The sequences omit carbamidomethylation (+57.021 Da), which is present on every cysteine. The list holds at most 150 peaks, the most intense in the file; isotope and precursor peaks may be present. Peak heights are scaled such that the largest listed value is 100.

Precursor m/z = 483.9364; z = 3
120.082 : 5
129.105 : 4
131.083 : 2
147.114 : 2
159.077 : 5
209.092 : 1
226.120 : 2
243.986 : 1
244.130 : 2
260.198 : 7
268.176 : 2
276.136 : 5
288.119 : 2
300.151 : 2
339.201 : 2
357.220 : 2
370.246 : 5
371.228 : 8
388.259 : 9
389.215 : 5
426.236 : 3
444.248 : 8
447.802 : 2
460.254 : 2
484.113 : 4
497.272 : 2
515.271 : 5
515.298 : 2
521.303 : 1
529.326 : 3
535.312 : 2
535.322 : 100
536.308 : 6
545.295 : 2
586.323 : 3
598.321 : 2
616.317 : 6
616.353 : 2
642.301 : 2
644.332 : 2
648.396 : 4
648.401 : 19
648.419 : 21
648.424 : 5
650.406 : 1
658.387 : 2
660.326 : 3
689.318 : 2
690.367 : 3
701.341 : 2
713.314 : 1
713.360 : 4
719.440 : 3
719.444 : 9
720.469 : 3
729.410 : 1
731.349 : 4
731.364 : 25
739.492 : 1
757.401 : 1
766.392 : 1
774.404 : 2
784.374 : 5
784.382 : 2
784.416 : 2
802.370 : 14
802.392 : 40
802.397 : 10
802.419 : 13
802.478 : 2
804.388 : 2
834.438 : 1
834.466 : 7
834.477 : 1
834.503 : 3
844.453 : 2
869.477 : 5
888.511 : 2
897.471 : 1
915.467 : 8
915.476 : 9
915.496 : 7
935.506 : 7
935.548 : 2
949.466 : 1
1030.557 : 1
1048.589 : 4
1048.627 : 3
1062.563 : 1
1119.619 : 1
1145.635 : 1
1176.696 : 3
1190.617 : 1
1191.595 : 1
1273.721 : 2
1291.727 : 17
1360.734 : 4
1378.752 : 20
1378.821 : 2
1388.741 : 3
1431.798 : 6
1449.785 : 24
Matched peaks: 147.114 -> y1+ +K | 260.198 -> y2+ +L | 388.259 -> y3+ +Q | 535.322 -> y4+ +F | 648.401 -> y5+ +L | 719.444 -> y6+ +A | 834.477 -> y7+ +D | 935.506 -> y8+ +T | 1048.589 -> y9+ +L | 1176.696 -> y10+ +K | 1291.727 -> y11+ +D | 1378.752 -> y12+ +S | 460.254 -> y12+++ | 159.077 -> b2+ +AS | 731.364 -> b7+ | 802.392 -> b8+ +A | 915.476 -> b9+ +L | 1062.563 -> b10+ +F | 1190.617 -> b11+ +Q | 370.246 -> y3-H2O+ | 371.228 -> y3-NH3+ | 1273.721 -> y11-H2O+ | 1360.734 -> y12-H2O+ | 497.272 -> b5-H2O+ | 598.321 -> b6-H2O+ | 300.151 -> b6-NH3++ | 713.360 -> b7-H2O+ | 784.382 -> b8-H2O+ | 897.471 -> b9-H2O+ | 131.083 -> a2+ | 774.404 -> a8+ | 1449.785 -> p+ | 244.130 -> internal DK | 276.136 -> internal FQ | 288.119 -> internal TDA | 389.215 -> internal LFQ | 444.248 -> internal SDKL | 120.082 -> imm F
First choice: ASDKLTDALFQLK [very high, 99%]
PTMs: none
Molecular formula: C65H108N16O21
Backbone bonds with an ion: 12 of 12
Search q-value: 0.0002
Protein: Charged multivesicular body protein 1 (D915_004595, A0A4E0RBD7)
Residues: 5-17
Precursor neutral mass: 1448.787 Da

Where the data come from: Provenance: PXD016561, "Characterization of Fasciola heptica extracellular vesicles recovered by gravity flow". The sample material stems from Fasciola hepatica. Extracellular vesicles from 5 h adult worm excretory-secretory culture, concentrated by gravity flow dialysis (1000 kDa) and 0.2 µm filtered; in-solution trypsin digestion, C18 stage tip, nanoLC-ESI-MS/MS on Orbitrap Fusion, Mascot/Scaffold search. Sample conditions: material: extracellular vesicles from excretory-secretory products; time: adult stage, 5 h culture; extract: gravity flow dialysis isolation. Protein digestion was performed with trypsin.